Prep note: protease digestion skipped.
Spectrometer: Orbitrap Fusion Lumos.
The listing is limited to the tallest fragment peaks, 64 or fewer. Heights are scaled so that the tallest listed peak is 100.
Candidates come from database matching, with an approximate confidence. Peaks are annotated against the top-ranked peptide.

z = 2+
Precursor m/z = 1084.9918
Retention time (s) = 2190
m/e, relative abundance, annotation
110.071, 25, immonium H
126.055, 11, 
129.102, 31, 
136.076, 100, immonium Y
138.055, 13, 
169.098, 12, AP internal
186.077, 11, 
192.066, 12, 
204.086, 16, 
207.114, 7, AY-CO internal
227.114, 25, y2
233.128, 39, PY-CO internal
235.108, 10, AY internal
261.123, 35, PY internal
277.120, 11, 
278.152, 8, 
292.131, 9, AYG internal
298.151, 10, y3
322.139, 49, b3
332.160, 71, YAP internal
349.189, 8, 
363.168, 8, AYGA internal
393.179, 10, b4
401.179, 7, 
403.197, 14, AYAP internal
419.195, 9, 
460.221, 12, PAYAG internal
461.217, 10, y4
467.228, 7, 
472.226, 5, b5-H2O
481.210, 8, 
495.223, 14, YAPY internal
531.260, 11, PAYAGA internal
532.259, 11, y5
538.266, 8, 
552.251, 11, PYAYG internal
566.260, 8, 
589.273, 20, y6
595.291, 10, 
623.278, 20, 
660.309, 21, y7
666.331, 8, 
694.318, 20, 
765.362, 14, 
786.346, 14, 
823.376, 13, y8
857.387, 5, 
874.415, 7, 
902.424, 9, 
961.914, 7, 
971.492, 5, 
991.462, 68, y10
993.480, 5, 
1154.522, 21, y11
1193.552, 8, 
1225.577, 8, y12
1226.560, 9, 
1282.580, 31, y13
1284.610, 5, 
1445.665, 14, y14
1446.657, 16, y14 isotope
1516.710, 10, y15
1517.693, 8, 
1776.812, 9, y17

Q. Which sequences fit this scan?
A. SAYAPYAYGAYPAYAGAYAHA
Confidence in the match: 0.99
Alternative assignments: none close

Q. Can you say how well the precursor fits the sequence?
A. Calculation gives m/z 1084.9893, hence an error of +2.3 ppm.

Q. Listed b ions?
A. b3 and b4.

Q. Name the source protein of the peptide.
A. Pupal cuticle protein-like (LOC103514032, A0A1S4EH50), residues 19 to 39.